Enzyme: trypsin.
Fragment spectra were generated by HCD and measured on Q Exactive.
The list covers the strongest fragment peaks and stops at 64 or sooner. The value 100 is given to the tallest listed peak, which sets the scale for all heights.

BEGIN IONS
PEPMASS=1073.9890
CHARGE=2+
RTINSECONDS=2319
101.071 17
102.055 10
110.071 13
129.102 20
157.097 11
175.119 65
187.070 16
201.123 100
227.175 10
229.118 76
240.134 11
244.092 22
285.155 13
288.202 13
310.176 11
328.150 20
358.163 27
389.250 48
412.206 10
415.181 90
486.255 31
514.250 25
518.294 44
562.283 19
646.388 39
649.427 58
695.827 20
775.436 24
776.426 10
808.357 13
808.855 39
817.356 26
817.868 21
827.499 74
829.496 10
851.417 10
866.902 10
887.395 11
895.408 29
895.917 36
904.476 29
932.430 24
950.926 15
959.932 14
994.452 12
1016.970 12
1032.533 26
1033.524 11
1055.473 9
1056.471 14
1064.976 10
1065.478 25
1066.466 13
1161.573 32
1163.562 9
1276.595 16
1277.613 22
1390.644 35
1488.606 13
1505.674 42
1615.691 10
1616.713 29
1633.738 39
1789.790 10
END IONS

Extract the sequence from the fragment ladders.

Since the precursor at m/z 1073.9890 has charge 2+, its neutral mass is 2145.963 Da.

The y-ion series, read from the C-terminus, with a start of 19.018 (water plus a proton):
y1 175.119: +156.101 = R
y2 288.202: +113.083 = L/I
y3 389.250: +101.048 = T
y4 518.294: +129.044 = E
y5 646.388: +128.094 = K
y6 775.436: +129.048 = E
y7 904.476: +129.040 = E
y8 1032.533: +128.057 = Q
y9 1161.573: +129.040 = E
y10 1276.595: +115.022 = D
y11 1390.644: +114.049 = N
y12 1505.674: +115.030 = D
y13 1633.738: +128.064 = Q
Difference between MH+ and the last y ion: 513.23 = an unresolved gap

b ions, from the N-terminus, starting at a proton (1.007):
b2 229.118: +228.111 = a gap, perhaps D + L/I, or E + V, or M + P
b3 358.163: +129.045 = E
b4 415.181: +57.018 = G
b5 514.250: +99.069 = V

Partial sequence: <228.111>EGVQDNDEQEEKETLR. L = Leu or Ile.

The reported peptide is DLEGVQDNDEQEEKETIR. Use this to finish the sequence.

DL weighs 228.111, for the gap of 228.111.
Calculated mass 2145.966 Da; observed 2145.963 Da.

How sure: 0.99
Matched peaks: a2 201.123, b4 415.181, b2 229.118, y1 175.119, y3 389.250, y4 518.294, y12 1505.674, y13-NH3²⁺ 808.855, y5 646.388, y13 1633.738, y15²⁺+i 895.917, y11 1390.644, y9 1161.573, a5 486.255, y13-NH3 1616.713, y15²⁺ 895.408, y7 904.476, b3 358.163, y13²⁺ 817.356, y8 1032.533, precursor-NH3²⁺ 1065.478, b5 514.250, y6 775.436, internal QD 244.092, internal GV-CO 129.102, y11²⁺ 695.827, imm. Q 101.071, internal EG 187.070, y10 1276.595, y16-H2O²⁺ 950.926, y16²⁺ 959.932, y13-H2O²⁺ 808.357, y2 288.202, internal GVQ 285.155, internal GV 157.097, precursor-H2O²⁺ 1064.976, imm. E 102.055, y14²⁺ 866.902